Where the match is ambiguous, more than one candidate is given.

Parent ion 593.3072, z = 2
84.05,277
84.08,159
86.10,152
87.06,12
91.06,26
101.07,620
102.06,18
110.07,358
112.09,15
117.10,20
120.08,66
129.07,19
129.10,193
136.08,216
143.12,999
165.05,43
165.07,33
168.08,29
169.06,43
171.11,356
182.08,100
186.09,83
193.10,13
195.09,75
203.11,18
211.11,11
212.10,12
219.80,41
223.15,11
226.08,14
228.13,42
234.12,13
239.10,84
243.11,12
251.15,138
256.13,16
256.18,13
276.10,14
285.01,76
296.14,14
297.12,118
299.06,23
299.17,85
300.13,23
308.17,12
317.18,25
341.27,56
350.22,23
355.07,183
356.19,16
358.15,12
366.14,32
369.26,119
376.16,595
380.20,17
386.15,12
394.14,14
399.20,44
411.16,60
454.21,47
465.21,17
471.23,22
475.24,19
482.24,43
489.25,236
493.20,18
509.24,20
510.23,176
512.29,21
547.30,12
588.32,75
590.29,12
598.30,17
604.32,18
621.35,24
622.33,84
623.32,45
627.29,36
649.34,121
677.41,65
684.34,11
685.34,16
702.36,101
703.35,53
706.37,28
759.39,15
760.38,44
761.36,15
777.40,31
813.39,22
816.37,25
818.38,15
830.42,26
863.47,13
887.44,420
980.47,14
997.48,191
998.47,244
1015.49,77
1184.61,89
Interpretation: AVQGQNVLHGY (prob. 99%)
Formula: C52H80N16O16 | Calculated monoisotopic mass: 1184.5938 Da | Precursor error: +5.1 ppm | Matched intensity: 65% | Bonds covered: 8 of 10 | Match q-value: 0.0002
Identified fragments:
  84.05 Q-NH3 immonium
  86.10 L/I immonium
  87.06 N immonium
  101.07 Q immonium
  110.07 H immonium
  136.08 Y immonium
  143.12 a2
  171.11 b2
  182.08 y1
  186.09 int QG
  195.09 int HG
  223.15 int LH-CO
  228.13 int VQ
  243.11 int QN
  251.15 int LH
  299.17 b3
  300.13 int GQN
  308.17 int LHG
  350.22 int VLH
  356.19 b4
  358.15 y3-H2O
  376.16 y3
  399.20 int GQNV
  471.23 y4-H2O
  489.25 y4
  588.32 y5
  598.30 b6
  685.34 y6-NH3
  702.36 y6
  813.39 y7-NH3
  830.42 y7
  887.44 y8
  998.47 y9-NH3
  1015.49 y9

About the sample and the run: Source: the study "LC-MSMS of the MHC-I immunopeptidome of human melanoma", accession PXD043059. This sample is of Homo sapiens origin. The sample: extract: MHC class I immunoprecipitated peptides. Measurement was carried out with no protease digestion. Instrument used: orbitrap.